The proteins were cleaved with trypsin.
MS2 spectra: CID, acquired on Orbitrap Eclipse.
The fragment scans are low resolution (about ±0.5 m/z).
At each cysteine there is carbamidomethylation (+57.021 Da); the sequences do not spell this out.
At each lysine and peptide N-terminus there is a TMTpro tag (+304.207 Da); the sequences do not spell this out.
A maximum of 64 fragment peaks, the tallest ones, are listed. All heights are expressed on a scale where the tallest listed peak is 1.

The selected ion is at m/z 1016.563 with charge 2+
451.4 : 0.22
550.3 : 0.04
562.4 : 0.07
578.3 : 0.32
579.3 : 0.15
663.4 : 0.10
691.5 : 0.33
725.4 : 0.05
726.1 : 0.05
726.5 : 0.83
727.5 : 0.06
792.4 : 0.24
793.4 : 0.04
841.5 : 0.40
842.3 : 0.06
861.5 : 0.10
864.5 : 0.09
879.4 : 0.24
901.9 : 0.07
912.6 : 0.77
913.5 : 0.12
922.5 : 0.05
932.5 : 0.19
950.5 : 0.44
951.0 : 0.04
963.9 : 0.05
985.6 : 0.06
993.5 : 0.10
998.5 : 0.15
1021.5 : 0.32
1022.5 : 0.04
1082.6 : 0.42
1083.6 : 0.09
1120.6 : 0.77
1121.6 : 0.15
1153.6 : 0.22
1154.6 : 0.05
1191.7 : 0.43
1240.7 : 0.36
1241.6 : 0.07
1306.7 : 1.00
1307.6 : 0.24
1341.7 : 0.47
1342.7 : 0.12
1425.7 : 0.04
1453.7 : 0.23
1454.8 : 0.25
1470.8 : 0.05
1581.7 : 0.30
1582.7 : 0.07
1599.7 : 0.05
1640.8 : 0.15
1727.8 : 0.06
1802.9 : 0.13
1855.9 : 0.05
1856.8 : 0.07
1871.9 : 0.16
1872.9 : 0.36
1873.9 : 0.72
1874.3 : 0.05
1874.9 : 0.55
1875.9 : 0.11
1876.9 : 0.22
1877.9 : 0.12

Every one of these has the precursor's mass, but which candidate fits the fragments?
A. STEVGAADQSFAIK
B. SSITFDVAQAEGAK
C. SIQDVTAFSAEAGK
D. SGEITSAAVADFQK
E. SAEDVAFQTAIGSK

D, that is, SGEITSAAVADFQK. The b and y ion matches total 3 for A, 5 for B, 5 for C, 21 for D and 5 for E.

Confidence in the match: high, 99%
Interpreted peaks: {"451.4": "y1 +K", "579.3": "y2 +Q", "726.5": "y3 +F", "841.5": "y4 +D", "912.6": "y5 +A", "1082.6": "y7 +AV", "1153.6": "y8 +A", "1240.7": "y9 +S", "1341.7": "y10 +T", "1454.8": "y11 +I", "1640.8": "y13 +GE", "578.3": "b3 +SGE", "691.5": "b4 +I", "792.4": "b5 +T", "879.4": "b6 +S", "950.5": "b7 +A", "1021.5": "b8 +A", "1120.6": "b9 +V", "1191.7": "b10 +A", "1306.7": "b11 +D", "1453.7": "b12 +F", "1581.7": "b13 +Q", "562.4": "y2-NH3", "861.5": "b6-H2O", "932.5": "b7-H2O", "550.3": "a3", "663.4": "a4", "922.5": "a7", "1425.7": "a12", "993.5": "y6-H2O or a8", "727.5": "y3 isotope", "793.4": "b5 isotope", "842.3": "y4 isotope", "913.5": "y5 isotope", "1022.5": "b8 isotope", "1083.6": "y7 isotope", "1121.6": "b9 isotope", "1154.6": "y8 isotope", "1241.6": "y9 isotope", "1307.6": "b11 isotope", "1342.7": "y10 isotope", "1582.7": "b13 isotope"}